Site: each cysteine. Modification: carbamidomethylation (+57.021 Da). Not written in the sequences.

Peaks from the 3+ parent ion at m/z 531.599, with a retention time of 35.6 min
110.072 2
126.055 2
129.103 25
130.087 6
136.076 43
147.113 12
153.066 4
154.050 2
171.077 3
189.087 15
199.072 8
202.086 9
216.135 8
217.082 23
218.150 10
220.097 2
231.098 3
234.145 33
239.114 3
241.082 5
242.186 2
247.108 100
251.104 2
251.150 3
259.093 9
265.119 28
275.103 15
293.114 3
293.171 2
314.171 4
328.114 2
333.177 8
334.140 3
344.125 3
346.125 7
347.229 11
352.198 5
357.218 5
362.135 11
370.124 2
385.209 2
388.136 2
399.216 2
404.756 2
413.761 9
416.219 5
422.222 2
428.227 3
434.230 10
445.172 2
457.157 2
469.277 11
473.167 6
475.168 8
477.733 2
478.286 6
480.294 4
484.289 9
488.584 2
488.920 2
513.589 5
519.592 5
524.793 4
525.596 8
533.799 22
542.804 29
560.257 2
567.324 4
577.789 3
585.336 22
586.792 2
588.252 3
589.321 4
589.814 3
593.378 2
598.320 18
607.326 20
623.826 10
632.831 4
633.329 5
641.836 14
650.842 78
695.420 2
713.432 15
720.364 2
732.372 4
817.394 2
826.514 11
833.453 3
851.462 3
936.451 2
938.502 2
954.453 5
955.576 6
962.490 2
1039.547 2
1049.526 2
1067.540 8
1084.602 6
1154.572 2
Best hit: EYSEEELKTHISK - confident, 99%
PTMs: none; Formula: C69H109N17O26; Intensity explained: 69%; Bonds covered: 12 of 12; Protein match: X-ray repair cross-complementing protein 6 (XRCC6, P12956); Residues: 558-570; Protein's organism: Homo sapiens; Observed mass: 1591.775 Da
Peak labels: 650.842: y11++, 136.076: immonium Y, 234.145: y2, 542.804: y9++, 265.119: a2, 129.103: y1-H2O, 217.082: SE internal, 533.799: y9-H2O++, 585.336: y5, 607.326: y10++, 598.320: y10-H2O++, 275.103: b2-H2O, 713.432: y6, 189.087: SE-CO internal, 641.836: y11-H2O++, 147.113: y1, 469.277: y8-H2O++, 347.229: y3, 362.135: b3-H2O, 826.514: y7, 434.230: y11+++, 259.093: EE internal, 413.761: y7++, 484.289: y4, 199.072: SE-H2O internal, 216.135: y2-H2O, 475.168: SEEE internal, 525.596: prec-H2O+++, 346.125: SEE internal, 130.087: y1-NH3, 478.286: y8++, 1084.602: y9, 241.082: EE-H2O internal, 352.198: THI internal, 357.218: y6++, 480.294: LKTH internal, 732.372: y12++, 567.324: y5-H2O, 239.114: TH internal, 251.150: HI internal, 293.114: b2, 231.098: EE-CO internal, 695.420: y6-H2O, 328.114: SEE-H2O internal, 110.072: immonium H, 242.186: LK internal, 293.171: y5++, 488.920: y12+++ M+1, 370.124: EEE-H2O internal, 488.584: y12+++, 251.104: YS internal, 388.136: EEE internal, 404.756: y7-H2O++

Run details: The sample was sourced from Homo sapiens. Fragmentation type: HCD.